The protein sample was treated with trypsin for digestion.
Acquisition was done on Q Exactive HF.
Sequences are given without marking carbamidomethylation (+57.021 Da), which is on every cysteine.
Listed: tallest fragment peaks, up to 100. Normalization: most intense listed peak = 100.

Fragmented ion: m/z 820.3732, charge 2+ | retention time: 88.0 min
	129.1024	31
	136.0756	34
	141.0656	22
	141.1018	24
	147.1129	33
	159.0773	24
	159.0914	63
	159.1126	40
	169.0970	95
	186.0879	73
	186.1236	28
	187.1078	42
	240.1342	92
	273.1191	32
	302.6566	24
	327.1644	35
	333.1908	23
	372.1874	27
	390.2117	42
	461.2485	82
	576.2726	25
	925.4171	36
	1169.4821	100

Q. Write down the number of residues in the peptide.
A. It has 14 residues.

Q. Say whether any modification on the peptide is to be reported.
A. None.

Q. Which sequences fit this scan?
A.
  VSANVDEYWDAGWK (very high, 99%)

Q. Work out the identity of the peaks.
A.
m/z 1169.4821: y9
m/z 169.0970: b2-H2O
m/z 240.1342: b3-H2O
m/z 461.2485: y4
m/z 186.0879: internal-AN
m/z 159.0914: immonium W
m/z 390.2117: y3
m/z 187.1078: b2
m/z 159.1126: a2
m/z 925.4171: y7
m/z 136.0756: immonium Y
m/z 147.1129: y1
m/z 273.1191: internal-SAN
m/z 129.1024: y1-H2O
m/z 372.1874: b4
m/z 576.2726: y5
m/z 159.0773: internal-SA
m/z 333.1908: y2
m/z 141.0656: internal-SA-H2O

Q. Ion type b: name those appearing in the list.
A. b2 and b4.

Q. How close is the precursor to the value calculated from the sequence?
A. From the calculated m/z, 820.3730, an error of +0.3 ppm follows.

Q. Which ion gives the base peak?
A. m/z 1169.4821 is due to y9, that is, the last 9 residues (DEYWDAGWK), charge 1+.